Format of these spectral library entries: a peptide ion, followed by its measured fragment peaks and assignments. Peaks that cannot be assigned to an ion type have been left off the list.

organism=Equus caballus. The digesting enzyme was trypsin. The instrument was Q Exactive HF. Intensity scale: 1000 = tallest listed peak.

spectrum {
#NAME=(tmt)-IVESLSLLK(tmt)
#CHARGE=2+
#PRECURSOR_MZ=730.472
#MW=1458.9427
mz, int, assignment
230.170, 1000, tag ion
315.259, 198, a1
343.254, 329, b1
376.275, 394, y1
442.323, 129, b2
489.359, 167, y2
571.365, 113, b3
602.443, 60, y3
658.396, 126, b4
689.475, 131, y4
771.481, 83, b5
802.559, 42, y5
858.513, 117, b6
889.590, 103, y6
953.586, 60, b7-H2O
971.596, 49, b7
1018.635, 83, y7
1084.683, 64, b8
1117.702, 134, y8
}
Probability: 0.99

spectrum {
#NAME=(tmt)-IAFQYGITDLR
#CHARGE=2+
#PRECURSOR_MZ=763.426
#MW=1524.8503
mz, int, assignment
112.087, 27, imm R-NH3
120.081, 33, imm F
136.076, 54, imm Y
158.092, 53, y1-NH3
175.119, 268, y1
230.170, 530, tag ion
271.176, 96, y2-NH3
288.203, 1000, y2
315.259, 172, a1
343.254, 254, b1
347.171, 30, internal AFQ
386.295, 25, a2
414.291, 175, b2
533.365, 34, a3
561.359, 123, b3
661.423, 31, a4
674.382, 39, y6
689.418, 183, b4
824.485, 30, a5
837.446, 40, y7
852.480, 59, b5
909.502, 134, b6
965.505, 36, y8
1022.588, 35, b7
1112.572, 68, y9
1183.610, 164, y10
1238.662, 128, b9
}
Probability: 0.99

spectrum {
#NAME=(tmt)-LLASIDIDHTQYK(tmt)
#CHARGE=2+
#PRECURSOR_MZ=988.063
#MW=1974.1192
mz, int, assignment
230.170, 1000, tag ion
315.259, 346, a1
343.254, 624, b1
376.275, 242, y1
428.343, 60, a2
456.338, 319, b2
539.339, 192, y2
604.347, 74, b9^2+
645.866, 55, b10-H2O^2+
650.370, 53, y3-NH3
667.397, 207, y3
718.901, 60, b11^2+
768.445, 248, y4
979.061, 152, parent-H2O^2+
1179.693, 62, a9
1207.689, 73, b9
1436.793, 47, b11
1519.795, 120, y11
1632.879, 100, y12
}
Probability: 0.99

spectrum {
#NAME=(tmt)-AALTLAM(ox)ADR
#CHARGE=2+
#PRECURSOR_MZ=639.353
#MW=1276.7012
mz, int, assignment
158.092, 60, y1-NH3
175.119, 391, y1
230.170, 661, tag ion
273.119, 57, y2-NH3
273.212, 89, a1
301.207, 147, b1
372.244, 101, b2
485.327, 81, b3
586.377, 140, b4
607.357, 1000, parent-CH4SO^2+
699.459, 115, b5
770.496, 124, b6
913.509, 75, y9-CH4SO
}
Probability: 0.99

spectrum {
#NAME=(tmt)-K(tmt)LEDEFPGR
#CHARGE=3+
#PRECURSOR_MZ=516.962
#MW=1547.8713
mz, int, assignment
120.081, 435, imm F
155.081, 136, internal PG
158.092, 210, y1-NH3
175.119, 622, y1
230.170, 1000, tag ion
294.217, 247, b1^2+
312.166, 565, y3-NH3
329.193, 280, y3
415.280, 145, b3^2+
472.794, 909, b4^2+
476.261, 460, y4
537.316, 835, b5^2+
605.304, 566, y5
610.849, 305, b6^2+
720.331, 198, y6
849.374, 105, y7
962.456, 178, y8
}
Probability: 0.99

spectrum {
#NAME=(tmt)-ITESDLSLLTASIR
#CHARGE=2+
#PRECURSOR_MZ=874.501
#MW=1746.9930
mz, int, assignment
173.128, 73, internal LS-CO
175.119, 337, y1
201.123, 61, internal LS
230.170, 1000, tag ion
271.176, 52, y2-NH3
315.259, 348, a1
343.254, 332, b1
358.209, 58, y3-NH3
444.301, 101, b2
573.344, 117, b3
775.403, 342, b5
860.522, 60, y8
865.499, 78, parent-H2O^2+
888.486, 107, b6
957.508, 124, b7-H2O
973.603, 361, y9
975.519, 208, b7
1070.595, 79, b8-H2O
1088.605, 133, b8
1175.662, 134, y11
1201.686, 56, b9
1304.703, 71, y12
1405.752, 307, y13
}
Probability: 0.99